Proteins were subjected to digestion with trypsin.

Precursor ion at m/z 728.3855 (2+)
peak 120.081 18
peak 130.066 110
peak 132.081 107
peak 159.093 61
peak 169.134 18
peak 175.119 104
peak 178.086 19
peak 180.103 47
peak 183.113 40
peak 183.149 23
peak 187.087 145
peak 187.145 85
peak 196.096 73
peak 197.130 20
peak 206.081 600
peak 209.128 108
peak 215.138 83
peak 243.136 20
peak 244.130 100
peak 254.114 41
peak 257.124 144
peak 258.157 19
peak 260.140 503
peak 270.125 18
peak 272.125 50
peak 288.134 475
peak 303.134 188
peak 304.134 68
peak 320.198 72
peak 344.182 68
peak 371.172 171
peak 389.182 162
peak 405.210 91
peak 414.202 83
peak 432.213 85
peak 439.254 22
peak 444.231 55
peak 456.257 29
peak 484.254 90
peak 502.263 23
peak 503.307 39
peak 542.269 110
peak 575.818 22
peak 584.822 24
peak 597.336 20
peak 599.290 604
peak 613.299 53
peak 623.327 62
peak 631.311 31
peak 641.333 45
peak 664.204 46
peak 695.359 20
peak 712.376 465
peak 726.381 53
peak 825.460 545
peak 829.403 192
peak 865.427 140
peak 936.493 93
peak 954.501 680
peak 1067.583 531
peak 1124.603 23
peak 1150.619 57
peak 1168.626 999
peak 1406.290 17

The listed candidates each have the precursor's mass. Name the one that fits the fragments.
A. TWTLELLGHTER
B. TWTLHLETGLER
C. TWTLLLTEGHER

Option: A; peptide: TWTLELLGHTER.

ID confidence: almost certain, 99%
Peak annotations: 159.093 [imm W] | 175.119 [y1] | 187.145 [internal-TL-CO] | 197.130 [internal-TL-H2O] | 215.138 [internal-TL] | 243.136 [internal-LE] | 260.140 [a2] | 270.125 [b2-H2O] | 288.134 [b2] | 344.182 [internal-TLE] | 371.172 [b3-H2O] | 389.182 [b3] | 405.210 [y3] | 484.254 [b4-H2O] | 502.263 [b4] | 542.269 [y4] | 575.818 [y10-H2O++] | 584.822 [y10++] | 599.290 [y5] | 613.299 [b5-H2O] | 631.311 [b5] | 641.333 [b11++] | 712.376 [y6] | 726.381 [b6-H2O] | 825.460 [y7] | 936.493 [y8-H2O] | 954.501 [y8] | 1067.583 [y9] | 1150.619 [y10-H2O] | 1168.626 [y10]